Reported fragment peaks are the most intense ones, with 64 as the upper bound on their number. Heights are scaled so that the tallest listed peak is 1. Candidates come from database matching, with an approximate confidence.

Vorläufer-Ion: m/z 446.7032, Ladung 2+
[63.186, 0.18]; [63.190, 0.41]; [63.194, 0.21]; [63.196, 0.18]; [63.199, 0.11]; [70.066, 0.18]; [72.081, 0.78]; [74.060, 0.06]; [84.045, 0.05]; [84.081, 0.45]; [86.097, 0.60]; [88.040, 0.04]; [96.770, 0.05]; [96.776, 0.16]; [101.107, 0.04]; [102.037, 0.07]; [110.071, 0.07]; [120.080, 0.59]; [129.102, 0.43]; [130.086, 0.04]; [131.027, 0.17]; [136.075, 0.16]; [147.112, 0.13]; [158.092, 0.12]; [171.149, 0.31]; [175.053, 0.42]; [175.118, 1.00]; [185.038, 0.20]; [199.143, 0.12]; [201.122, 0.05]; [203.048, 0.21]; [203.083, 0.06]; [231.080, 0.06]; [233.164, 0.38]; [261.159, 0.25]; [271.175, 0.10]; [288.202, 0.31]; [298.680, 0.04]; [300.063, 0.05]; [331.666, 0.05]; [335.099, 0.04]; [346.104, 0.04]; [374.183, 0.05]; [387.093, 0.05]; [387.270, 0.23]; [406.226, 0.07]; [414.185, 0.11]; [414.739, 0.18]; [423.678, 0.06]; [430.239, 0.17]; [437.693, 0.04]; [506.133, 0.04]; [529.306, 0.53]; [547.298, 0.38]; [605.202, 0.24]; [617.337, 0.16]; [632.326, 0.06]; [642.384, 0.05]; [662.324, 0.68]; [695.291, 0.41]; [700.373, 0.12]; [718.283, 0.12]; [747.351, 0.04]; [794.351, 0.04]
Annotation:
175.118 y1
72.081 Imm-V
662.324 y5
86.097 Imm-L/I
547.298 y4
387.270 y3
718.283 b6
158.092 y1-NH3
203.083 a2
231.080 b2
331.666 y5++
346.104 b3
437.693 parent-H2O++
506.133 b4
88.040 Imm-D
Likeliest peptide: [Acetyl]-MGDC[Carbamidomethyl]LVR (75%); else [Acetyl]-MGDC[Carbamidomethyl]VLR (10%)
Observed mass: 891.392 Da

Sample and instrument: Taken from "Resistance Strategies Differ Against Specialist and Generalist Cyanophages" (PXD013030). Sample conditions: organism: Synechococcus; treatment: cyanophage infection. The digesting enzyme was trypsin. Spectra were recorded on Q Exactive using HCD fragmentation.